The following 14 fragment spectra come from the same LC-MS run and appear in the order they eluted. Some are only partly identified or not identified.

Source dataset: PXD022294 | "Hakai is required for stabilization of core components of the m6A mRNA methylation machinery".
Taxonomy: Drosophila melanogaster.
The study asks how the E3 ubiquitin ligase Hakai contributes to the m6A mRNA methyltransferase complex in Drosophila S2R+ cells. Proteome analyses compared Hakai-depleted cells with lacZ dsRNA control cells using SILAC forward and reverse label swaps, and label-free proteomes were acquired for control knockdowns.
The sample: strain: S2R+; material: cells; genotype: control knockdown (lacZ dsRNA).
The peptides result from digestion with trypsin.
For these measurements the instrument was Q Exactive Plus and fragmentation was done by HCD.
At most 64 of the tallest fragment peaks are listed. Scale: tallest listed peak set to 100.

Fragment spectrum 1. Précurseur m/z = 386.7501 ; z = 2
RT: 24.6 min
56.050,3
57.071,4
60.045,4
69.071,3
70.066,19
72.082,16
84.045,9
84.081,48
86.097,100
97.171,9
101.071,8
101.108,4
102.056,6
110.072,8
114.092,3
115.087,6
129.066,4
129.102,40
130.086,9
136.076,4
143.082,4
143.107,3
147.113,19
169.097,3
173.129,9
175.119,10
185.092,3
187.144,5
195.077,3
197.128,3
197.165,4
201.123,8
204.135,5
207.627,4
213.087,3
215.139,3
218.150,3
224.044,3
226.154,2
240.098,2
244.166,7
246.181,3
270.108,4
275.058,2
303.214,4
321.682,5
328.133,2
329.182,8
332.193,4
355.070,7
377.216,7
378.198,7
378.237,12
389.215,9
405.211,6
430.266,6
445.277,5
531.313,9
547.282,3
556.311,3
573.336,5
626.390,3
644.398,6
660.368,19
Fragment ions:
- L/I immonium, 86.10
- K-17 immonium, 84.08
- y1-18, 129.10
- P immonium, 70.07
- y1, 147.11
- V immonium, 72.08
- precursor-17^2+, 378.24
- y5, 531.31
- y1-17, 130.09
- y4, 430.27
- y6, 644.40
- S immonium, 60.05
- a1, 101.11
- y2, 246.18
- b6, 626.39
Candidates:
  KLTPSVK - 0.70

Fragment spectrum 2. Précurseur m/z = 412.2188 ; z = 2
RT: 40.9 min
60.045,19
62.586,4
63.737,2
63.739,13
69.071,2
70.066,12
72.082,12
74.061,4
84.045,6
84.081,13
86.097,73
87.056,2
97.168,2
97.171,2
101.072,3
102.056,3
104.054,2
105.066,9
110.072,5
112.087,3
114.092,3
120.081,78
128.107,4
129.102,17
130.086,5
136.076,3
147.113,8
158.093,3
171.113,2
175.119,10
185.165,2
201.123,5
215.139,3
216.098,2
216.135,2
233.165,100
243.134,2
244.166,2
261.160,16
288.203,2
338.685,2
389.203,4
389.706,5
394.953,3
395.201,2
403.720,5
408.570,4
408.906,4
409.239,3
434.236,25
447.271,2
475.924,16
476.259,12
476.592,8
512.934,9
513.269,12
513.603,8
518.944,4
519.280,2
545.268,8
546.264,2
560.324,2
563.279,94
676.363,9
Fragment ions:
- a2, 233.17
- y5, 563.28
- F immonium, 120.08
- L/I immonium, 86.10
- y4, 434.24
- b2, 261.16
- y1, 175.12
- y6, 676.36
- y5-18, 545.27
- E-18 immonium, 84.05
- T immonium, 74.06
- R-17 immonium, 112.09
- y1-17, 158.09
- E immonium, 102.06
- internal IE-28, 215.14
- y6^2+, 338.69
- internal IE, 243.13
Candidates:
  FIEGTTR - 0.50

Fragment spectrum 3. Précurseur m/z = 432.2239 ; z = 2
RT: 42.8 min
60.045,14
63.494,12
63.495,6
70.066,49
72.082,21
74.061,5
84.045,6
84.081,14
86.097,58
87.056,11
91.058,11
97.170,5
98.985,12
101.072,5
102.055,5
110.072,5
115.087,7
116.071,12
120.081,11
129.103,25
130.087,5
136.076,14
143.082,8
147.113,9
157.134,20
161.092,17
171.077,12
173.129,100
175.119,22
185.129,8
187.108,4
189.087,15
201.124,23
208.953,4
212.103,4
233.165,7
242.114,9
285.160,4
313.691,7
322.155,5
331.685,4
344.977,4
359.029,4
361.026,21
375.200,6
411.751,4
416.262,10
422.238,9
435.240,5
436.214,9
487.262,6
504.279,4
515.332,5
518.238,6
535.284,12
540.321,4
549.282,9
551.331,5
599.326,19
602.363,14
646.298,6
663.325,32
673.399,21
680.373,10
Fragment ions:
- a2, 173.13
- L/I immonium, 86.10
- y5, 663.33
- b2, 201.12
- y1, 175.12
- y5-64, 599.33
- a1, 60.05
- N immonium, 87.06
- y4, 549.28
- y5-17, 646.30
- y3, 435.24
- y2, 322.16
Candidates:
  SLNNLM(ox)R - 0.85
Modified residues: oxidation on M6
Molecular formula: C34H62N12O12S
Error: +0.2 ppm
Probable co-eluting peptide: STASVLQR (2+), giving b2 189.09, y3 416.26, y4 515.33, y5 602.36, y6 673.40

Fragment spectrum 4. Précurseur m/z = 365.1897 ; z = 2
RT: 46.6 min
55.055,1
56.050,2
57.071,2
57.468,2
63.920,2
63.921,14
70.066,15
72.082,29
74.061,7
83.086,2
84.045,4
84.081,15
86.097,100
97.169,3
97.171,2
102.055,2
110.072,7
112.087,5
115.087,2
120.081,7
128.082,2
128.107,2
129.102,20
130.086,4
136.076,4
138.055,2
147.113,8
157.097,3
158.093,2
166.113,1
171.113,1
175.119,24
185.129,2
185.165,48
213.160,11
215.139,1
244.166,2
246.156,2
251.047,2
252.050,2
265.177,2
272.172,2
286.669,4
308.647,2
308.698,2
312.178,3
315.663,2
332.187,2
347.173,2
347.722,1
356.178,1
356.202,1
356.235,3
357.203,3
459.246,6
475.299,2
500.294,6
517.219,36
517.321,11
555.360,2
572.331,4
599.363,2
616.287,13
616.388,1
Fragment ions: no ion series assigned
Candidates: no peptide assigned

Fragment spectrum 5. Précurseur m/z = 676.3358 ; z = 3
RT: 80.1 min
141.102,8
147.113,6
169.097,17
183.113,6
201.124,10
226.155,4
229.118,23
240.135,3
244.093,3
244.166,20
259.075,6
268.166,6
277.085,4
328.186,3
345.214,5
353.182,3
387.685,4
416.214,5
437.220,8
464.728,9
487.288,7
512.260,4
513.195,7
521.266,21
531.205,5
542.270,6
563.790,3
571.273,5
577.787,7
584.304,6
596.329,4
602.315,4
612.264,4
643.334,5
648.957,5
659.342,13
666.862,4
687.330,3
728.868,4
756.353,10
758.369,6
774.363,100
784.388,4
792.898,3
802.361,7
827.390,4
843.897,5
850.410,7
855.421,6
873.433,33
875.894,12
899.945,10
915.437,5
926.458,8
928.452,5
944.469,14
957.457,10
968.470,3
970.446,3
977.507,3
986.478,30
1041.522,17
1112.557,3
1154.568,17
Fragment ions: no ion series assigned
Candidates: unknown

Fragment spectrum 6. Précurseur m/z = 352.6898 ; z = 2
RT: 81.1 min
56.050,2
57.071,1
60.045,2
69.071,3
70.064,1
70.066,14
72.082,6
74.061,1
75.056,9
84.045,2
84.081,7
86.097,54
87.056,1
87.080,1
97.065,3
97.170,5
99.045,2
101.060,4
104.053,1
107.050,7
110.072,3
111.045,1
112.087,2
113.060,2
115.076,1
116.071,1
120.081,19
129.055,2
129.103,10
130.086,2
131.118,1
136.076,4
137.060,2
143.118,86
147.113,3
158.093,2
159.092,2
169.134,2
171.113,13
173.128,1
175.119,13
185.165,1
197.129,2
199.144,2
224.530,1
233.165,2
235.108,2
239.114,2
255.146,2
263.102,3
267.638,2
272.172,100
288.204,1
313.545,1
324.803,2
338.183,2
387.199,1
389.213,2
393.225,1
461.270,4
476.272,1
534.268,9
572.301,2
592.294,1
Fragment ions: no ion series assigned
Candidates: none found

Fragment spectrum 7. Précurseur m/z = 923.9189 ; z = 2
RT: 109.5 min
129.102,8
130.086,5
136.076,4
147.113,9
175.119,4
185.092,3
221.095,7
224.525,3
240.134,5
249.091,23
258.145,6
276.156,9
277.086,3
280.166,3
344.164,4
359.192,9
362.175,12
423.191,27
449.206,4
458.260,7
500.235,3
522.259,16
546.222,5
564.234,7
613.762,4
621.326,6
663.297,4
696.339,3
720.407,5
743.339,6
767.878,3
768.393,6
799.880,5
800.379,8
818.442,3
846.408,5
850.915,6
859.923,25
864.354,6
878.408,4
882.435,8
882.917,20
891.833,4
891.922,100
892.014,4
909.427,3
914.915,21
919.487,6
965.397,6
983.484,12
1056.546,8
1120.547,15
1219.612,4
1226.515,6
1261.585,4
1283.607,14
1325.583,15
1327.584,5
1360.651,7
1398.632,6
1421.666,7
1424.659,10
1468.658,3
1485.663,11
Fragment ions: no ion series assigned
Candidates: no confident match

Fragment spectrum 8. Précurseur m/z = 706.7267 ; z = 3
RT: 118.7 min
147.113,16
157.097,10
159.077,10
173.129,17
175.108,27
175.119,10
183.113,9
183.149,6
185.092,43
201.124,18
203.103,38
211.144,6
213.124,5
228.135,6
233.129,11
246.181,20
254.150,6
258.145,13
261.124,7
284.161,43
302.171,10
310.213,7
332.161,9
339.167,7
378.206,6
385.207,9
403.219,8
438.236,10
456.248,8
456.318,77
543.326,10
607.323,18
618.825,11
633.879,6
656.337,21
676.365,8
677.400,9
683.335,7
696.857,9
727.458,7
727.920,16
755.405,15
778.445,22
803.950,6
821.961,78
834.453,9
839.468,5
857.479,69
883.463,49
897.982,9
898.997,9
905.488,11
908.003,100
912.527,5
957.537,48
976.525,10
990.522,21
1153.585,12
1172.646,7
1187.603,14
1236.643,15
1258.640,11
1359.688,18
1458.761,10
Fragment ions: no ion series assigned
Candidates: no confident match
Several fragments fit a peptide of similar m/z: RIEEQVQPYAAQVTLAM(ox)R (3+), giving y1 175.12, y5 607.32, b5 656.34, b6 755.41, y7 834.45, b7 883.46, y8 905.49, y9 976.53, y11 1236.64

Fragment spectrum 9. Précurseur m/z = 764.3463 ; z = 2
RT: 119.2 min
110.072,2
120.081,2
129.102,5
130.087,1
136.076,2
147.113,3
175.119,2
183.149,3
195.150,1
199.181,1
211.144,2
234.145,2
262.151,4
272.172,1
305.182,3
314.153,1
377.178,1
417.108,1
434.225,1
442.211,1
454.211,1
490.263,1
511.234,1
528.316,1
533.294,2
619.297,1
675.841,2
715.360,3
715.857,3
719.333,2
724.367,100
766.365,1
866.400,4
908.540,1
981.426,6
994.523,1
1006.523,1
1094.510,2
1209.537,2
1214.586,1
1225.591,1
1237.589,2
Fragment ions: no ion series assigned
Candidates: not identified
Several fragments fit a peptide of similar m/z: NGM(ox)DLDFNDLDSR (2+), giving y1 175.12, y2 262.15, y3 377.18, y4 490.26, y6 719.33, y7 866.40, y8 981.43, y9 1094.51, y10 1209.54

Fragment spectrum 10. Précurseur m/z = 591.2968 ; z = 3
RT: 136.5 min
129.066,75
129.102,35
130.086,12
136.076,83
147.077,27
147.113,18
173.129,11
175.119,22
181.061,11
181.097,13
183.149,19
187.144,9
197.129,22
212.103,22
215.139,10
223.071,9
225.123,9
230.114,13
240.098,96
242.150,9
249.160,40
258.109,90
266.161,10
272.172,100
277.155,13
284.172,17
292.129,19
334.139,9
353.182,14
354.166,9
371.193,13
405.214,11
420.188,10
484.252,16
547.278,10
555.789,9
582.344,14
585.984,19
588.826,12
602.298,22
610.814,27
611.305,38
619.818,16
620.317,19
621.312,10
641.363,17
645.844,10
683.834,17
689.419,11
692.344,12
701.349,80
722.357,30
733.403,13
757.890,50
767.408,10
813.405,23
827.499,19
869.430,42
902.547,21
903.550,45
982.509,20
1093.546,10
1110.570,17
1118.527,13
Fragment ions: no ion series assigned
Candidates: no confident match

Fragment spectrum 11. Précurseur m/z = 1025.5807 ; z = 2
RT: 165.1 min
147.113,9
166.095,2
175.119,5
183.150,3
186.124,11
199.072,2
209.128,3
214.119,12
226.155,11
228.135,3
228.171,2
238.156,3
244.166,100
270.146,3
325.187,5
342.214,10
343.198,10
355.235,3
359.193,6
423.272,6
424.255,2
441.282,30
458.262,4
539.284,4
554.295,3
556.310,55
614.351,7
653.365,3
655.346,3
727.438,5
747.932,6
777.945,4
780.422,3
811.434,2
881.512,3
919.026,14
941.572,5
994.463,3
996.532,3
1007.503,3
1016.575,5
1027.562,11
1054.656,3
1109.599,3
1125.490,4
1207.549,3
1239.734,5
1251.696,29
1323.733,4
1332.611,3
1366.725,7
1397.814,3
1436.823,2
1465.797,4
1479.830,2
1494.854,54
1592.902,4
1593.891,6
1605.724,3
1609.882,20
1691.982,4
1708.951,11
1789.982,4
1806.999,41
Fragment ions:
- y2, 244.17
- b17, 1807.00
- y2-18, 226.16
- y1, 147.11
- y3, 359.19
- y11, 1239.73
- precursor-18^2+, 1016.58
- b17-17, 1789.98
- b16, 1691.98
- y4, 458.26
- b15, 1592.90
- y9-17, 996.53
- internal QLL, 355.24
- y8-18, 881.51
- b8, 811.43
Candidates:
  GDINLAVQLLNKAIEVDPK - 0.65

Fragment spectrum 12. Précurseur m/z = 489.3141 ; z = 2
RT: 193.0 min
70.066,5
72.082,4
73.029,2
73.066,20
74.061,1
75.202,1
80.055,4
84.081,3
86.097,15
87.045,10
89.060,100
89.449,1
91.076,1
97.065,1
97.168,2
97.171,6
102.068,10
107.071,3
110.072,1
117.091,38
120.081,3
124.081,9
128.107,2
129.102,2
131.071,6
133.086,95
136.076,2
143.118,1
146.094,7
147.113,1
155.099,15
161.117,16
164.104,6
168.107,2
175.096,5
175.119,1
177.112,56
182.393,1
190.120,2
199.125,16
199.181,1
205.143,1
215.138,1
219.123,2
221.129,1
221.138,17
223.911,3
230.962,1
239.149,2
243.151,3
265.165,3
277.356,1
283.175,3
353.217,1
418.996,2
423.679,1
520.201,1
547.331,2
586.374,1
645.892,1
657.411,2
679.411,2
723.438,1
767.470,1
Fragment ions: no ion series assigned
Candidates: no reliable match

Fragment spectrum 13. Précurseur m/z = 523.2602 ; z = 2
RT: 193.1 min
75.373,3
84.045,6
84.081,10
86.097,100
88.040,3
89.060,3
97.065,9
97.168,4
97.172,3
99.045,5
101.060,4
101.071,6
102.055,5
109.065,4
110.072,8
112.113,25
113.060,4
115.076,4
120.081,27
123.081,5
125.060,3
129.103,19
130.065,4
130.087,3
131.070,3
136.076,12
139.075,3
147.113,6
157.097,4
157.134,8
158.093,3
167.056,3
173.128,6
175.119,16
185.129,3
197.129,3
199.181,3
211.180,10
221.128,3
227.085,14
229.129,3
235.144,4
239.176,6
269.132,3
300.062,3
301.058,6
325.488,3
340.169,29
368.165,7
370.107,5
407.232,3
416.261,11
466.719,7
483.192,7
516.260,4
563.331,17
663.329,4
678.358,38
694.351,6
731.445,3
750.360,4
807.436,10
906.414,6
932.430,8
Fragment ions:
- L/I immonium, 86.10
- F immonium, 120.08
- y1, 175.12
- a1, 84.05
- Q immonium, 101.07
- y5, 750.36
- y4, 663.33
- y3, 516.26
- y1-17, 158.09
Candidates:
  (pyro)-QAISFIC(nem)R - 0.60

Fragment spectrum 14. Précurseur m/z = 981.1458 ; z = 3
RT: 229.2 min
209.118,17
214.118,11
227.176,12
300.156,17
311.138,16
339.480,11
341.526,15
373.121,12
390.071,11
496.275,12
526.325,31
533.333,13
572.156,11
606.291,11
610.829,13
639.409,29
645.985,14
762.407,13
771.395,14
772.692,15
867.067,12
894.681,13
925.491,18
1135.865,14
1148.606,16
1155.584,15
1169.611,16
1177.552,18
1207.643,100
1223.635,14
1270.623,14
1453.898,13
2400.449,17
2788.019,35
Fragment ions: no ion series assigned
Candidates: unknown